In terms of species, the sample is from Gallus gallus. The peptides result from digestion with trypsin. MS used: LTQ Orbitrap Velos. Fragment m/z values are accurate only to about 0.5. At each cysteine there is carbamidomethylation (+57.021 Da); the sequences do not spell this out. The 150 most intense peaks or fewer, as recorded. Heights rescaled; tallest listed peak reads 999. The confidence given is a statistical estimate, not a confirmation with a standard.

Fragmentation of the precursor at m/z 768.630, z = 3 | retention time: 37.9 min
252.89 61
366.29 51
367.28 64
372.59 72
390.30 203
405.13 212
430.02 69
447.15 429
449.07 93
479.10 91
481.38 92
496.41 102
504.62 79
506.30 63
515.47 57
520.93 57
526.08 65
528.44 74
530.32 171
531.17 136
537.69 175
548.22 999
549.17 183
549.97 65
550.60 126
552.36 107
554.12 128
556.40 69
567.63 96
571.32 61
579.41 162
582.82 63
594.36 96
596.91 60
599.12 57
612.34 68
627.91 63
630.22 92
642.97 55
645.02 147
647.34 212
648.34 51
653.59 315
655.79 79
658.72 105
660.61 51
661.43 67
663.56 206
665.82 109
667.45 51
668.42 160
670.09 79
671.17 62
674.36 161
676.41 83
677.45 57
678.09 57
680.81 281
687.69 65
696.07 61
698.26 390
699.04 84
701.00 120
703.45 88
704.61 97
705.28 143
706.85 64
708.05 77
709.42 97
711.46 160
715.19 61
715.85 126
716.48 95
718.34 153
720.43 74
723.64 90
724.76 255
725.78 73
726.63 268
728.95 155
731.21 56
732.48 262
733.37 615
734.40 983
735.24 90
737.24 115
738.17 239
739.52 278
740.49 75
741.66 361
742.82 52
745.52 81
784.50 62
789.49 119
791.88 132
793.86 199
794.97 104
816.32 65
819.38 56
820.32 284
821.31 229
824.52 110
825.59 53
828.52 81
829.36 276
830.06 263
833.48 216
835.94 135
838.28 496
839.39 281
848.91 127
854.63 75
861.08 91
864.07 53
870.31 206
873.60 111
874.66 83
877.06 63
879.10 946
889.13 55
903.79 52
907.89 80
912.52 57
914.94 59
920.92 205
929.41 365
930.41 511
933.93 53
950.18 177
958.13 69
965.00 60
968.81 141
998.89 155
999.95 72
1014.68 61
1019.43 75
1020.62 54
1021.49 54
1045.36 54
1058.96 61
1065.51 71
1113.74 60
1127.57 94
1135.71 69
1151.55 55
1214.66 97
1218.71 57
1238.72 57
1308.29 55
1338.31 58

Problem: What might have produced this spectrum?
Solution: SSCEDCVCTDEQDAVTGTNR - secure, 99%

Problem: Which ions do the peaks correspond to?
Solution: 390.30 [y3] | 447.15 [y4] | 548.22 [y5] | 647.34 [y6] | 718.34 [y7] | 833.48 [y8] | 481.38 [y9^2] | 653.59 [y12^2] | 838.28 [b7] | 793.86 [b13^2] | 829.36 [b14^2] | 879.10 [b15^2] | 929.41 [b16^2] | 530.32 [y5-H2O] | 820.32 [b7-H2O or b14-H2O^2] | 549.17 [y5 isotope] | 648.34 [y6 isotope] | 839.39 [b7 isotope]